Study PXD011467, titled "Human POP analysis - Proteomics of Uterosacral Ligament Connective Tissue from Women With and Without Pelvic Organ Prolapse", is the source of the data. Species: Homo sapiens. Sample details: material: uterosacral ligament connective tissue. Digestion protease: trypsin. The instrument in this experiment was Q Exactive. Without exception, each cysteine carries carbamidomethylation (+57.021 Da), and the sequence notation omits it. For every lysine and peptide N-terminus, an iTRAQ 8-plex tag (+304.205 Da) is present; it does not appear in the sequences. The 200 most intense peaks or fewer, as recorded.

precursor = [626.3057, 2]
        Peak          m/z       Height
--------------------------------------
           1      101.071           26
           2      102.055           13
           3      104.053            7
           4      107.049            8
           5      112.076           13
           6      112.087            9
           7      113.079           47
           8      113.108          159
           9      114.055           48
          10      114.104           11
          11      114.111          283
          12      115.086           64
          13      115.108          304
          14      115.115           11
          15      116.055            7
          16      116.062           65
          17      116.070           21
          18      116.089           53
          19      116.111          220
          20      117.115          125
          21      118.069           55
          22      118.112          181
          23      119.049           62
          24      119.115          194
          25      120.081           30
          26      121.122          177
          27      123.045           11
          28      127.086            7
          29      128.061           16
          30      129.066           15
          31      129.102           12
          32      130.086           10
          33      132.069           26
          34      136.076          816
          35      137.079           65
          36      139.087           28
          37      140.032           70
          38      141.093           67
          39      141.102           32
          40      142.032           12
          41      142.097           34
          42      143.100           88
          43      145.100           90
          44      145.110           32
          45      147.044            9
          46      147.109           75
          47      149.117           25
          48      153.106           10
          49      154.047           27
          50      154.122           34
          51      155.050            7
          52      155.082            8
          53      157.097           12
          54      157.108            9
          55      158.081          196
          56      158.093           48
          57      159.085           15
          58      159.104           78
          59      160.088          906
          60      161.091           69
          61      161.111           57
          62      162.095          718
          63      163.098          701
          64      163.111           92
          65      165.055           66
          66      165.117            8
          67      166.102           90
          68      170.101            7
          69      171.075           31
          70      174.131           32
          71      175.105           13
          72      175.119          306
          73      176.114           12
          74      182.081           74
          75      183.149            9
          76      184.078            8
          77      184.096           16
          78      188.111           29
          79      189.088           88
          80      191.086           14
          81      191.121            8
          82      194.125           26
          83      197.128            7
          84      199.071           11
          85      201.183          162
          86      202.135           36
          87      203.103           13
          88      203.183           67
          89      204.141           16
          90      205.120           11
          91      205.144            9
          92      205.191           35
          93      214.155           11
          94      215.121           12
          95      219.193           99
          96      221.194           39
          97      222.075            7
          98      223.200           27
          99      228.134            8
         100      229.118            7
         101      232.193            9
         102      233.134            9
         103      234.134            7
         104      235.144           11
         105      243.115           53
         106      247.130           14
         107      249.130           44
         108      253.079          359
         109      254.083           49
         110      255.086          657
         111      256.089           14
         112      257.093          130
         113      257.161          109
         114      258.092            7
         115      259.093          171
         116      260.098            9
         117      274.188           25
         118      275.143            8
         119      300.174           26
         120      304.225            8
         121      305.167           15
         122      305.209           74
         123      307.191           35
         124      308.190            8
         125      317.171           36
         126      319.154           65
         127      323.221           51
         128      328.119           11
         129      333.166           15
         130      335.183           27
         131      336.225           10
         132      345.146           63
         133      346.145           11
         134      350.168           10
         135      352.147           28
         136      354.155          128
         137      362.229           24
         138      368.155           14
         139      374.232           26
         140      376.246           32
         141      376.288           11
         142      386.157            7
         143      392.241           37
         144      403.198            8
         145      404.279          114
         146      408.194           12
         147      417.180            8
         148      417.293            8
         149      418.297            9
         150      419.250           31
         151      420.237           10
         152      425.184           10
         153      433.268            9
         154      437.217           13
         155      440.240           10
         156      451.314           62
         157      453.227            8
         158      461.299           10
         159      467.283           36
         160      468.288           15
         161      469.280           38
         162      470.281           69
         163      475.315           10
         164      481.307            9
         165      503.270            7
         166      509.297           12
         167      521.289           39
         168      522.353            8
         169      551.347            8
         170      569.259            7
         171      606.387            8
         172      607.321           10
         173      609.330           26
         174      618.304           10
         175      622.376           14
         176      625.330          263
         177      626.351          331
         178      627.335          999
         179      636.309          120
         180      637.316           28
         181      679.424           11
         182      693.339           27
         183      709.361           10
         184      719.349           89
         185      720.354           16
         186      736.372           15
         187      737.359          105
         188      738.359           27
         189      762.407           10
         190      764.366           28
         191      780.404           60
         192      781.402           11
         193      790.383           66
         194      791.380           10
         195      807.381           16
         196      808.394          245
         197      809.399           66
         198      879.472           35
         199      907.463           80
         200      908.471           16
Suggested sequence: SEDTAVYY
Estimated probability: 0.85
Modifications: only the fixed ones
Elemental formula: C49[13C]7H82N11[15N]O20
Calculated monoisotopic mass: 1250.5974 Da
Explained intensity: 28%
Backbone bonds with an ion: 7 of 7
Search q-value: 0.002
Observed mass: 1250.597 Da
Termini: one end was not made by the enzyme
Residues whose order the peaks leave open: none
Peak labels: {"182.081": "y1", "345.146": "y2", "392.241": "b1", "521.289": "b2", "636.309": "b3", "737.359": "b4", "808.394": "b5", "907.463": "b6", "503.270": "b2-H2O", "618.304": "b3-H2O", "719.349": "b4-H2O", "790.383": "b5-H2O", "709.361": "a4", "780.404": "a5", "879.472": "a6", "102.055": "immonium E", "136.076": "immonium Y", "305.209": "cleaved tag", "113.108": "tag reporter", "114.104": "tag reporter", "114.111": "tag reporter", "115.108": "tag reporter", "115.115": "tag reporter", "116.111": "tag reporter", "117.115": "tag reporter", "118.112": "tag reporter", "119.115": "tag reporter", "121.122": "tag reporter", "137.079": "immonium Y iso1", "637.316": "b3 iso1", "720.354": "b4-H2O iso1", "738.359": "b4 iso1", "781.402": "a5 iso1", "791.380": "b5-H2O iso1", "809.399": "b5 iso1", "908.471": "b6 iso1"}